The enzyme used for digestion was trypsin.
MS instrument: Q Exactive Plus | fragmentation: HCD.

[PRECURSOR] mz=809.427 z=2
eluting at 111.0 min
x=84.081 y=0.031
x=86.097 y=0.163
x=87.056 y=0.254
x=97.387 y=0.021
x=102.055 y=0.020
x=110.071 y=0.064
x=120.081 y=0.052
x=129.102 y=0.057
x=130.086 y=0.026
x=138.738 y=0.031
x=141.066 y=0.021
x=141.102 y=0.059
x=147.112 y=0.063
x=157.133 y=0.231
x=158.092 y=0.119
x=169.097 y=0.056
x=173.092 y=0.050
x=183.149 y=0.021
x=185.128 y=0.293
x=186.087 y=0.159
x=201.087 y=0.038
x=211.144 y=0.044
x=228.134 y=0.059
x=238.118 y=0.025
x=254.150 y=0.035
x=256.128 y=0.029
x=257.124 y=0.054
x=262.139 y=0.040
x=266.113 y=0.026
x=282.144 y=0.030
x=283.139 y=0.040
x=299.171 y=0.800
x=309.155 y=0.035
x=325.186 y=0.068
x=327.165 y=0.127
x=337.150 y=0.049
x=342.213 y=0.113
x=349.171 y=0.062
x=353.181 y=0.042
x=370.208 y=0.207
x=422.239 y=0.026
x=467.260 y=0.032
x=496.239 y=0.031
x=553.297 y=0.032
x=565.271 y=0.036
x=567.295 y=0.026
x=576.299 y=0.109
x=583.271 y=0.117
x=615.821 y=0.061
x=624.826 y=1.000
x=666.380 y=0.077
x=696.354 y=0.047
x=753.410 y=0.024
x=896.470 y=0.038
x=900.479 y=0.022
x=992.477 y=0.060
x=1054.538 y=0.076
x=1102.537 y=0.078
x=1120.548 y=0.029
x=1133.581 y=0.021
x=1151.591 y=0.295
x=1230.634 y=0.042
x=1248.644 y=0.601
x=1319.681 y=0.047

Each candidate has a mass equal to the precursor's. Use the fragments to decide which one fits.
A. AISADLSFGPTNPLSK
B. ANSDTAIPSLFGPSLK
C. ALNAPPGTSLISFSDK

C (ALNAPPGTSLISFSDK). Count of matched b and y ions: 2 for A, 2 for B and 17 for C.

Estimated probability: 0.99
Marked peaks: 84.081 is imm. K-NH3 | 86.097 is imm. L/I | 87.056 is imm. N | 120.081 is imm. F | 129.102 is y1-H2O | 130.086 is y1-NH3 | 141.102 is internal AP-CO | 147.112 is y1 | 157.133 is a2 | 158.092 is internal NA-CO | 169.097 is internal AP | 185.128 is b2 | 186.087 is internal NA | 228.134 is internal LN | 238.118 is internal PGT-H2O | 256.128 is internal PGT | 262.139 is y2 | 282.144 is b3-NH3 | 283.139 is internal NAP | 299.171 is b3 | 342.213 is a4 | 349.171 is y3 | 353.181 is b4-NH3 | 370.208 is b4 | 467.260 is b5 | 496.239 is y4 | 553.297 is internal PPGTSL | 567.295 is y11-H2O++ | 576.299 is y11++ | 583.271 is y5 | 615.821 is y12-H2O++ | 624.826 is y12++ | 696.354 is y6 | 896.470 is y8 | 1054.538 is y10 | 1133.581 is y11-H2O | 1151.591 is y11 | 1230.634 is y12-H2O | 1248.644 is y12 | 1319.681 is y13